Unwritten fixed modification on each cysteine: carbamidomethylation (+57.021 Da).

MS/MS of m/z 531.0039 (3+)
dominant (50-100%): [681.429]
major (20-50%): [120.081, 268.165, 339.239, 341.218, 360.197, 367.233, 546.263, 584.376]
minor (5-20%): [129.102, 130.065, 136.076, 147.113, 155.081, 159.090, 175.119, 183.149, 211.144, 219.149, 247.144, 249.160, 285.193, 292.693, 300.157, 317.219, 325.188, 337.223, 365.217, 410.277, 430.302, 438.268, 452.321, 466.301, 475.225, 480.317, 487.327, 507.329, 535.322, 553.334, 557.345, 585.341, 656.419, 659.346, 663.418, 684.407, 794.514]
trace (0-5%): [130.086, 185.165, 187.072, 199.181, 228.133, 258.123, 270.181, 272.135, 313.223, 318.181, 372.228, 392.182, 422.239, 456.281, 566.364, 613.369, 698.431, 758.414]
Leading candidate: VFAPLGVLLPPGLGLK
Assignment confidence: 50%
Runners-up: VFAPLGVLLPPGIGLK - 50%
I/L variants: identical fragment masses.
Observed mass: 1589.990 Da
Fragment annotation for the first candidate:
147.113,y1+
317.219,y3+
430.302,y4+
487.327,y5+
584.376,y6+
292.693,y6++
681.429,y7+
341.218,y7++
794.514,y8+
247.144,b2+
318.181,b3+
585.341,b6+
684.407,b7+
129.102,y1-H2O+
130.086,y1-NH3+
219.149,a2+
557.345,a6+
228.133,GLG internal
268.165,PLG internal
270.181,LGV internal
325.188,PGLG internal
365.217,LPPG internal
367.233,PLGV internal
422.239,PPGLG internal
438.268,PGLGL internal
480.317,PLGVL internal
535.322,PPGLGL internal
120.081,imm(F)

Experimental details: The material is from Hyphomicrobium sp. MC8b. Conditions of this sample: strain: MC8b; material: cells; medium: mineral minimal medium; time: exponential phase; genome: PRJEB40967. Protease used: trypsin. Tandem mass spectra were obtained on Q Exactive HF.